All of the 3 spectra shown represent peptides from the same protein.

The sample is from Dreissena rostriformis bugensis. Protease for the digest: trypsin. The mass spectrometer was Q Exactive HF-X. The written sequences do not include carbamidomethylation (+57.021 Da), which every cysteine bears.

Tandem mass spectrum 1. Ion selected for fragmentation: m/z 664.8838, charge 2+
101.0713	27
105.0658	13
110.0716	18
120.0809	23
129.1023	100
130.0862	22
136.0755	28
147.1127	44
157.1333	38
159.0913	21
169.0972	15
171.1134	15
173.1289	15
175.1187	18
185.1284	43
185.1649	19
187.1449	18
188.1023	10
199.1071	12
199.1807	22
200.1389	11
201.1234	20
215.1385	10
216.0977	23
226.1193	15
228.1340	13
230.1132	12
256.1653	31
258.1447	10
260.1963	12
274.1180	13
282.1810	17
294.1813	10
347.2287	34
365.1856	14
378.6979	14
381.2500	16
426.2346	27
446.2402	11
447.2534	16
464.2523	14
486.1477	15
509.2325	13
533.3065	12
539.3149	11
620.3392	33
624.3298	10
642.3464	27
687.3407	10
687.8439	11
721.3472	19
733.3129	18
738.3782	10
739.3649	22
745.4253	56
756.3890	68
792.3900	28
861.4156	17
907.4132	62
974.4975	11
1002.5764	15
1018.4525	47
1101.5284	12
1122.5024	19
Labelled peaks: y1 +K at 147.1127, y3 +MS at 365.1856, y4 +V at 464.2523, y7 +PAL at 745.4253, b2 +AL at 185.1284, b3 +A at 256.1653, y1-H2O at 129.1023, y1-NH3 at 130.0862, y4-H2O at 446.2402, a2 at 157.1333, int AAS at 230.1132, int SAV at 258.1447, int PAL at 282.1810, int VPAL at 381.2500
Plausible peptides:
1. ALAASAVPALVMSK - very high, 99%

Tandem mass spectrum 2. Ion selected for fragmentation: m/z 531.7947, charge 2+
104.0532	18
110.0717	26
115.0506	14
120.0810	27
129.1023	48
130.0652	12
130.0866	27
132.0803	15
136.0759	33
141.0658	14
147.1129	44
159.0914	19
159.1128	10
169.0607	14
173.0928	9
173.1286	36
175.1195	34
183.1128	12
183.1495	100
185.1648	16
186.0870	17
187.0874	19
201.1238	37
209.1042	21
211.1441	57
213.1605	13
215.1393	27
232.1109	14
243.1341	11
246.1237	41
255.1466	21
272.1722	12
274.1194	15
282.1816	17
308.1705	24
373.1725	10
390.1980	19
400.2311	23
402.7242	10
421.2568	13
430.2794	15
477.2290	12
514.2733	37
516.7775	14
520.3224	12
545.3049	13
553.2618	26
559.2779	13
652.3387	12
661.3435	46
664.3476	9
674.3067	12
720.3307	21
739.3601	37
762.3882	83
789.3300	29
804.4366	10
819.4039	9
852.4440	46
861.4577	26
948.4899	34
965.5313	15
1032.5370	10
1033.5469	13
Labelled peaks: y1 +K at 147.1129, y3 +NE at 390.1980, y4 +Y at 553.2618, y6 +SV at 739.3601, y7 +L at 852.4440, y8 +L at 965.5313, b2 +PL at 211.1441, y1-H2O at 129.1023, y1-NH3 at 130.0866, y3-NH3 at 373.1725, a2 at 183.1495, Y immonium at 136.0759
Plausible peptides:
1. PLLSVYNEK - very high, 99%

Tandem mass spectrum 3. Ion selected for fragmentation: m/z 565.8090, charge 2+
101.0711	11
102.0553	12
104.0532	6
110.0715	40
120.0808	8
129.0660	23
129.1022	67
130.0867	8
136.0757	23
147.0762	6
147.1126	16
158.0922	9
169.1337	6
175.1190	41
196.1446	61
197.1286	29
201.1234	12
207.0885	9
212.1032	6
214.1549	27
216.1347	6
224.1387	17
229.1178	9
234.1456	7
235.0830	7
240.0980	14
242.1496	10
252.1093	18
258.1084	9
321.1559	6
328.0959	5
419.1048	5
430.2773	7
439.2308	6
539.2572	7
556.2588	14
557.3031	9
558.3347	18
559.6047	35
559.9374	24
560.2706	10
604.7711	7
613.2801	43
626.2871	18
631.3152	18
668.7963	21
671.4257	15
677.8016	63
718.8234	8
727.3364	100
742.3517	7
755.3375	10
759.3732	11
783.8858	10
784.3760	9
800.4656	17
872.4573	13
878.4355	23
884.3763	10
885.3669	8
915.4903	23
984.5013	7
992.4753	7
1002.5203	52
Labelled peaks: y1 +R at 175.1190, y4 +AAL at 430.2773, y5 +Q at 558.3347, y6 +I at 671.4257, y7 +E at 800.4656, y8 +D at 915.4903, y9 +S at 1002.5203, b2 +KS at 216.1347, y1-NH3 at 158.0922, y9-H2O at 984.5013, b5-NH3 at 556.2588, precursor-NH3^2+ at 557.3031, Q immonium at 101.0711, E immonium at 102.0553
Plausible peptides:
1. KSDEIQAALR - very high, 99%

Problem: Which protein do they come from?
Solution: Large ribosomal subunit protein uL4 C-terminal domain-containing protein (DPMN_106586, A0A9D4QJX5, Dreissena polymorpha).

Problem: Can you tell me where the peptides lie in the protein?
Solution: PLLSVYNEK (4-12), ALAASAVPALVMSK (125-138), KSDEIQAALR (292-301).

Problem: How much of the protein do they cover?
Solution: They account for 33 of the protein's 382 residues (9%).